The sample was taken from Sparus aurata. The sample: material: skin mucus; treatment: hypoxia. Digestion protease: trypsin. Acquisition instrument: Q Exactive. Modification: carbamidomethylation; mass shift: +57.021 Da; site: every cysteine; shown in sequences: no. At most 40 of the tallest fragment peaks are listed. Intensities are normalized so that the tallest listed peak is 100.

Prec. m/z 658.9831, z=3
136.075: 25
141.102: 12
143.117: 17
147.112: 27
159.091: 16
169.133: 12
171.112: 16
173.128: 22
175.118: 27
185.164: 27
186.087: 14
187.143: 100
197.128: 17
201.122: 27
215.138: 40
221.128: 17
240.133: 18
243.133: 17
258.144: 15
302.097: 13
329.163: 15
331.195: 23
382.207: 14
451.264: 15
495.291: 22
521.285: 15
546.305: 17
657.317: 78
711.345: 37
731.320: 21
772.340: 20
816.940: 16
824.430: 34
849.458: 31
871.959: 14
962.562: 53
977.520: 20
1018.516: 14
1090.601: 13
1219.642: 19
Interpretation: SLIHMEIMTFDPDNPSK, probability 99%
PTMs: none | Calculated monoisotopic mass: 1973.9227 Da | Error: +2.4 ppm | Share of listed intensity explained: 31% | Bond coverage: 8 of 16 | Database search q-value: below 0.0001 | Taxon: Sparus aurata | Observed mass: 1973.927 Da | Residues the ladder does not order: S1-L2, I3-H4, M5-E6, M8-F10, P12-N14, P15-S16
Marked peaks: 657.317 [y6] | 711.345 [b6] | 824.430 [b7] | 201.122 [b2] | 147.112 [y1] | 331.195 [y3] | 173.128 [a2] | 772.340 [y7] | 329.163 [y6(2+)] | 451.264 [b4]